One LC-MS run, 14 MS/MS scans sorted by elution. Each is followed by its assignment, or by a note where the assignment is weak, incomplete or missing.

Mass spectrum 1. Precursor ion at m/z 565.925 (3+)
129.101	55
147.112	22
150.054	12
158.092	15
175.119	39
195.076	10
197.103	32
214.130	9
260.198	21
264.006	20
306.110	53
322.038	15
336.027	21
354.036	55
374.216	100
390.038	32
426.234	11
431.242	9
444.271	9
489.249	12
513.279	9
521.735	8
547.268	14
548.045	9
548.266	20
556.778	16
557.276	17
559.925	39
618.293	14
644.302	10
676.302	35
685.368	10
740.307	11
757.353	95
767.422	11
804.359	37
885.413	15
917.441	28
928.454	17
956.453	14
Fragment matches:
mz,ion
147.11,y1 +K
740.31,y6
521.74,y9^2+ +SSK
676.30,y12^2+ +PPD
956.45,b9
644.30,y12-CH4SO^2+
559.93,precursor-H2O^3+
Likeliest peptide: ESKPPDSSKDECM[+15.9949]VK
Match confidence: 65%
Also possible: n/a

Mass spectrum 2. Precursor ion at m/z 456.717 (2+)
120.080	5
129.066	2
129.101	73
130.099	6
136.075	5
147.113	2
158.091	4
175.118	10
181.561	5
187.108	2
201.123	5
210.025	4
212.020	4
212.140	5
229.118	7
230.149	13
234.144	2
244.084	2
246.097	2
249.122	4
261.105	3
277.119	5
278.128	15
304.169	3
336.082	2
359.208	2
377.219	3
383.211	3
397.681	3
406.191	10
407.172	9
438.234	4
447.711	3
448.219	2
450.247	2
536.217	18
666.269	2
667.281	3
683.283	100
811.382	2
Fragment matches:
mz,ion
175.12,y1 +R
278.13,y2 +C
407.17,y3 +E
536.22,y4 +E
683.28,y5 +F
811.38,y6 +K
406.19,y6^2+
230.15,b2 +TK
377.22,b3 +F
158.09,y1-NH3
261.11,y2-NH3
397.68,y6-NH3^2+
212.14,b2-H2O
359.21,b3-H2O
447.71,precursor-H2O^2+
249.12,int FE-CO
277.12,int FE
120.08,F immonium
Likeliest peptide: TKFEECR
Match confidence: 99%
Also possible: n/a

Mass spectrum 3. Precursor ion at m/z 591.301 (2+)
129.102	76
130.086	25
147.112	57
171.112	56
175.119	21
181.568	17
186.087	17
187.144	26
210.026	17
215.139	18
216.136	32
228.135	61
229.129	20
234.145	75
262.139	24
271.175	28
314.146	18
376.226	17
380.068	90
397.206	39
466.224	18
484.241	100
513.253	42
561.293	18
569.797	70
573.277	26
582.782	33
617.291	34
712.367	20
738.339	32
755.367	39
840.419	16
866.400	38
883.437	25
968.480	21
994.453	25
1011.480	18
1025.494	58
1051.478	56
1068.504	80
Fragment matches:
mz,ion
147.11,y1 +K
234.15,y2 +S
397.21,y3 +Y
484.24,y4 +S
755.37,y6 +NR[+0.9840]
883.44,y7 +Q
1011.48,y9 +GA
1068.50,y10 +G
171.11,b2 +IG
228.14,b3 +G
129.10,y1-H2O
130.09,y1-NH3
216.14,y2-H2O
466.22,y4-H2O
738.34,y6-NH3
866.40,y7-NH3
994.45,y9-NH3
1051.48,y10-NH3
582.78,precursor-NH3^2+
186.09,int GGA
314.15,int AQN
Likeliest peptide: IGGAQNR[+0.9840]SYSK
Match confidence: 90%
Also possible: n/a

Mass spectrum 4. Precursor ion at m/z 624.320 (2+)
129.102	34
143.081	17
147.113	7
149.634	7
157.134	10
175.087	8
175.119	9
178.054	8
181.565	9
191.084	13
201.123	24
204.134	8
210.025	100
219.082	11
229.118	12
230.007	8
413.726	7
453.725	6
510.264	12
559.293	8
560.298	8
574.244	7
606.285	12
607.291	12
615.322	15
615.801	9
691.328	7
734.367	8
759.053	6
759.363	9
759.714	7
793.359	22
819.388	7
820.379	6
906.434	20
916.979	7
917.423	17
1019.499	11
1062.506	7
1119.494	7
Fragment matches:
mz,ion
147.11,y1 +K
204.13,y2 +G
906.43,y8
453.73,y8^2+
510.26,y9^2+ +I
229.12,b2 +EV
129.10,y1-H2O
201.12,a2
615.80,precursor-NH3^2+
Likeliest peptide: EVILCKDQDGK
Match confidence: 99%
Also possible: n/a

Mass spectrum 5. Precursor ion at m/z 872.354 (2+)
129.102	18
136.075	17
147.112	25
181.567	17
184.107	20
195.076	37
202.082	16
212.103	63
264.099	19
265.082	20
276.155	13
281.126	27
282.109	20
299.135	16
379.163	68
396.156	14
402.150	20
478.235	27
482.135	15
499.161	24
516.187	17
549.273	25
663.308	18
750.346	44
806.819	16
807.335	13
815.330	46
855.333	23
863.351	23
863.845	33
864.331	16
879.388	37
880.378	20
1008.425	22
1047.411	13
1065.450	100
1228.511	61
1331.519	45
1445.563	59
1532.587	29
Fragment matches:
mz,ion
147.11,y1 +K
276.16,y2 +E
379.16,y3 +C
478.24,y4 +V
549.27,y5 +A
663.31,y6 +N
750.35,y7 +S
879.39,y8 +E
1008.43,y9 +E
1065.45,y10 +G
1228.51,y11 +Y
1331.52,y12 +C
1445.56,y13 +N
1532.59,y14 +S
815.33,y15^2+ +P
212.10,b2 +NP
299.14,b3 +S
516.19,b5 +NC
129.10,y1-H2O
806.82,y15-NH3^2+
195.08,b2-NH3
281.13,b3-H2O
282.11,b3-NH3
499.16,b5-NH3
184.11,a2
863.35,precursor-H2O^2+
863.85,precursor-NH3^2+
202.08,int SN
136.08,Y immonium
Likeliest peptide: NPSNCYGEESNAVCEK
Match confidence: 99%
Also possible: n/a

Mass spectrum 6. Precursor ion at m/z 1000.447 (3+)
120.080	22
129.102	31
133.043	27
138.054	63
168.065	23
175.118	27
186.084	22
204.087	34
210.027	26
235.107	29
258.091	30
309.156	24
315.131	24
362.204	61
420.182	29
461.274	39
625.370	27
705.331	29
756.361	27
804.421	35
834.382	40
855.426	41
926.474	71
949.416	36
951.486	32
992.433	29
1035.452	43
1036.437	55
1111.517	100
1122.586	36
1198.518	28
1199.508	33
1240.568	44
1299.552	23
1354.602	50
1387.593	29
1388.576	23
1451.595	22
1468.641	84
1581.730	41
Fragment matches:
mz,ion
175.12,y1 +R
705.33,y5
834.38,y6 +E
949.42,y7 +N[+0.9840]
1036.44,y8 +S
1199.51,y9 +Y
1387.59,y11 +ST
756.36,b7
855.43,b8 +V
926.47,b9 +A
1122.59,b11 +PV
133.04,C(cam) immonium
Likeliest peptide: KSPC[+57.0215]PSVVAPVC[+57.0215]GSDASTYSN[+0.9840]EC[+57.0215]ELQR
Match confidence: 85%
Also possible: n/a

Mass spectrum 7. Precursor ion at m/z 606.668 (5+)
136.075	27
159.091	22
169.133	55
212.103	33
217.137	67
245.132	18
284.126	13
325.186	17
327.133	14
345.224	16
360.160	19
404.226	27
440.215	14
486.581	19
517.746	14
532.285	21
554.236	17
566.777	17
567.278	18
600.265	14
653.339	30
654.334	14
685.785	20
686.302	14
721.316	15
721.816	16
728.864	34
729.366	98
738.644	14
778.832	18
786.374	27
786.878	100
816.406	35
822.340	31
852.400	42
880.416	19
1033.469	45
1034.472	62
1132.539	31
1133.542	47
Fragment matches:
mz,ion
685.79,y11^2+
822.34,y14^2+ +SDA
738.64,y19^3+
653.34,b6
816.41,b7 +Y
136.08,Y immonium
159.09,W immonium
Likeliest peptide: SPAHLFYPGETWSDAGN[+0.9840]HC[+57.0215]VTHQC[+57.0215]EK
Match confidence: 40%
Also possible: SPAHLFYPGETWSDAGNHC[+57.0215]VTHQ[+0.9840]C[+57.0215]EK (5%)
Positional isomers that this scan does not fully resolve.

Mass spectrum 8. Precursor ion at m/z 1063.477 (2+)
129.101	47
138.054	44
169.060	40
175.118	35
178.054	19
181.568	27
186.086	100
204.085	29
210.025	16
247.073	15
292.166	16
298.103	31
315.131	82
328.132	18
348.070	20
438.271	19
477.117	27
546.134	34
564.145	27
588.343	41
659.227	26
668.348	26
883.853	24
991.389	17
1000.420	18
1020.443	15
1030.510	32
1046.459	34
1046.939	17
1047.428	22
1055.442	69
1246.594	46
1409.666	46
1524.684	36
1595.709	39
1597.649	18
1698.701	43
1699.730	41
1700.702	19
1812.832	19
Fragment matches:
mz,ion
438.27,y3 +YKK
668.35,y5 +TE
1030.51,y8 +NTF
1246.59,y10 +SE
1409.67,y11 +Y
1524.68,y12 +D
1595.71,y13 +A
129.10,y1-H2O
Likeliest peptide: QELC[+57.0215]ADYSENTFTEYKK
Match confidence: 90%
Also possible: n/a

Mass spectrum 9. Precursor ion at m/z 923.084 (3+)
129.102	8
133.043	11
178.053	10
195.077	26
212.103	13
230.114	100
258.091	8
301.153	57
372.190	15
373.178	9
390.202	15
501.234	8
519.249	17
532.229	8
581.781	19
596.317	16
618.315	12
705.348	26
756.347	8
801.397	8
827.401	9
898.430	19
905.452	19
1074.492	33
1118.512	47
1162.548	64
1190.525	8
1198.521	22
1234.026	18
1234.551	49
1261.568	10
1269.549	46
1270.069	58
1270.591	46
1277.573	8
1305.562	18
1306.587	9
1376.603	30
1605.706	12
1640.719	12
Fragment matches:
mz,ion
390.20,y3 +NEK
519.25,y4 +E
618.32,y5 +V
705.35,y6 +S
905.45,y8 +SL
1162.55,y10 +PC[+57.0215]
581.78,y10^2+
1277.57,y11 +D
1640.72,y14 +SFE
1118.51,y19^2+
1198.52,y20^2+ +C[+57.0215]
1269.55,y22^2+ +AA
230.11,b2 +TQ
301.15,b3 +A
372.19,b4 +A
532.23,b5 +C[+57.0215]
1605.71,b14
129.10,y1-H2O
373.18,y3-NH3
501.23,y4-H2O
801.40,y7-NH3
212.10,b2-H2O
258.09,int C[+57.0215]P
596.32,int PNIRN[+0.9840]
133.04,C(cam) immonium
Likeliest peptide: TQAAC[+57.0215]PNIRN[+0.9840]SFEDPC[+57.0215]SLSVENEK
Match confidence: 55%
Also possible: TQAAC[+57.0215]PN[+0.9840]IRNSFEDPC[+57.0215]SLSVENEK (35%)
Positional isomers that this scan does not fully resolve.

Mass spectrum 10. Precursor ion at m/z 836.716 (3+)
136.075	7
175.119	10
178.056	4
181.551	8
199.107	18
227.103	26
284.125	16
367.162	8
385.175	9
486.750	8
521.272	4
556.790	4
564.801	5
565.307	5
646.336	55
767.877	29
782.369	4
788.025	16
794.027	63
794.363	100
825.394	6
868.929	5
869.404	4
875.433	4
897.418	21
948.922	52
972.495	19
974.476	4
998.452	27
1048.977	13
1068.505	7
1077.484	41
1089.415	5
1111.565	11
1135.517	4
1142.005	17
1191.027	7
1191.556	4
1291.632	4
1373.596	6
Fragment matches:
mz,ion
175.12,y1 +R
564.80,y9^2+
1291.63,y10 +Y
646.34,y10^2+
767.88,y13^2+ +GAD
825.39,y14^2+ +D
897.42,y16^2+ +GS
1077.48,y19^2+ +TVC[+57.0215]
1111.57,y9-NH3
1068.51,y19-H2O^2+
284.13,int PEG
385.18,int PEGT
136.08,Y immonium
565.31,y9^2+ iso1
Likeliest peptide: APEGTVC[+57.0215]GSDGADYPGEC[+57.0215]QLLRR
Match confidence: 90%
Also possible: n/a

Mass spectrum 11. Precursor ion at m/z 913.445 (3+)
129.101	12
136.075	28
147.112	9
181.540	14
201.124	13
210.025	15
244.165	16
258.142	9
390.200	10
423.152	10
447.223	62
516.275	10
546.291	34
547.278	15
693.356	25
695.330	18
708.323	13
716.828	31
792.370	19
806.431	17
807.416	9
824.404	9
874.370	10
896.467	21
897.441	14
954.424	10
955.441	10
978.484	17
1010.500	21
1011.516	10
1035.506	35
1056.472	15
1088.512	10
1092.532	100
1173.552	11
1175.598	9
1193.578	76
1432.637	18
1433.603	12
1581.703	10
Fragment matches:
mz,ion
147.11,y1 +K
390.20,y3 +NE
447.22,y4 +G
546.29,y5 +V
693.36,y6 +F
806.43,y7 +L
978.48,y9 +GD
1035.51,y10 +G
1092.53,y11 +G
1193.58,y12 +T
201.12,b2 +IS
896.47,b8
1010.50,b9 +N
1173.55,b10 +Y
1432.64,b13 +GSD
716.83,b13^2+
129.10,y1-H2O
258.14,y2-H2O
708.32,b13-NH3^2+
1088.51,b21-NH3^2+
423.15,int YGSD
136.08,Y immonium
Likeliest peptide: ISNSR[+0.9840]HTVNYGSDLTGGGDLFVGNEK
Match confidence: 85%
Also possible: ISN[+0.9840]SRHTVNYGSDLTGGGDLFVGNEK (10%)
Positional isomers that this scan does not fully resolve.

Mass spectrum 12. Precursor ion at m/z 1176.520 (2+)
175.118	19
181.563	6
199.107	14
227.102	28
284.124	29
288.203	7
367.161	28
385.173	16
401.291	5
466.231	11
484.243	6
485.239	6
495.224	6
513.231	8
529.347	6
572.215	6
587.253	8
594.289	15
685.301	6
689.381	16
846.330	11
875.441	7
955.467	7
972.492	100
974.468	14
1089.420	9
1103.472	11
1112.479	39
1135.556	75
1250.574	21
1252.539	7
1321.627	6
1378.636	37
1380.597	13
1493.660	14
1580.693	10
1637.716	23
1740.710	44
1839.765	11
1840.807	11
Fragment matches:
mz,ion
175.12,y1 +R
288.20,y2 +L
401.29,y3 +L
529.35,y4 +Q
689.38,y5 +C[+57.0215]
875.44,y7 +GE
972.49,y8 +P
1135.56,y9 +Y
1250.57,y10 +D
1321.63,y11 +A
1378.64,y12 +G
1493.66,y13 +D
1580.69,y14 +S
1637.72,y15 +G
955.47,y8-NH3
199.11,int PE-CO
227.10,int PE
284.12,int PEG
385.17,int PEGT
484.24,int PEGTV
572.22,int PGEC[+57.0215]Q
685.30,int PGEC[+57.0215]QL
Likeliest peptide: APEGTVC[+57.0215]GSDGADYPGEC[+57.0215]QLLR
Match confidence: 99%
Also possible: n/a

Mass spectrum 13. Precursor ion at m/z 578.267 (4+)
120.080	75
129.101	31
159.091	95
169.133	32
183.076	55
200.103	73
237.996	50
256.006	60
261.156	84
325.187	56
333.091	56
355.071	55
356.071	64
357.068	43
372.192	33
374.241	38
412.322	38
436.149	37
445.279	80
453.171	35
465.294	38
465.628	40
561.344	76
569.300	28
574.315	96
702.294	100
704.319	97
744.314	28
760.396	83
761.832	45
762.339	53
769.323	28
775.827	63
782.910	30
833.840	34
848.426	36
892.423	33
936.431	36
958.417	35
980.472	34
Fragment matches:
mz,ion
261.16,y3 +GGK
374.24,y4 +L
445.28,y5 +A
574.32,y6 +E
760.40,y7 +W
744.31,y14^2+
200.10,b2 +AQ
129.10,y1-H2O
372.19,y7-NH3^2+
183.08,b2-NH3
325.19,int QPV
120.08,F immonium
159.09,W immonium
Likeliest peptide: AQPVQVAEGSEPDGFWEALGGK with a calcium ion in place of two protons (+37.947 Da); the site is not settled
Match confidence: 40%
Also possible: n/a

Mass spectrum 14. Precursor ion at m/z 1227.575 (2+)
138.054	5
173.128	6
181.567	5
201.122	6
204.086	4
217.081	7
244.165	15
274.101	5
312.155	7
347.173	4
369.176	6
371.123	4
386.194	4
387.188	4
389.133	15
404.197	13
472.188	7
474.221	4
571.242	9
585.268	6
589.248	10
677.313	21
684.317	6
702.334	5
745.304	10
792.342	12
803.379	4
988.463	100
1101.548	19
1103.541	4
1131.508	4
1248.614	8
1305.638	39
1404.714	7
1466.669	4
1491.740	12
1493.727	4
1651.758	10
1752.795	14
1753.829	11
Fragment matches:
mz,ion
1466.67,y12
1651.76,y14 +AN
1752.80,y15 +T
274.10,b3 +SGE
474.22,b5 +TV
702.33,b7 +IN[+0.9840]
803.38,b8 +T
988.46,b10 +AN
684.32,b7-H2O
387.19,int GETV
Likeliest peptide: SGETVIN[+0.9840]TANYHDTSPYRWGGK
Match confidence: 55%
Also possible: n/a

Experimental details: In terms of species, the sample is from Homo sapiens. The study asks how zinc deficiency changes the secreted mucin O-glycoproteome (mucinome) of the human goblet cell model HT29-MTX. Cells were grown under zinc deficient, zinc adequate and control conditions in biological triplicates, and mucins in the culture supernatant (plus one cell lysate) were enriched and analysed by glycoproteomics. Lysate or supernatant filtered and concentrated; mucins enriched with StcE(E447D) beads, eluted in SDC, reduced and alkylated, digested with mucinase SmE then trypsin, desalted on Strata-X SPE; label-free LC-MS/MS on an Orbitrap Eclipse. The digesting enzyme was trypsin. Which instrument and fragmentation? Orbitrap Eclipse and HCD.